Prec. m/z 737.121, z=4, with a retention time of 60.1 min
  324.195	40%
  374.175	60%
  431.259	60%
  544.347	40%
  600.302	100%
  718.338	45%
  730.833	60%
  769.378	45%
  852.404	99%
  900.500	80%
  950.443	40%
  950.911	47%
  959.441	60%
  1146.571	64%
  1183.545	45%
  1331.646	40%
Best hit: RITNDAREDEMEENLTQVGSILGNLK [possible]
Neutral mass: 2944.455 Da
Peak labels:
y4	431.259
y5	544.347
b5	600.302
b12 2+	730.833
b16-H2O 2+	950.443
b16-NH3 2+	950.911
b16 2+	959.441
b10-NH3	1183.545

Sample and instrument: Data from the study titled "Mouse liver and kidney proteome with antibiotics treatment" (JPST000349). Species sampled: Mus musculus. Liver and kidney membrane fractions (crude and plasma membrane), digested and analysed on a TripleTOF 5600 in information-dependent acquisition mode. Sample conditions: material: kidney. The proteins had been digested by trypsin. These spectra were measured on TripleTOF 5600.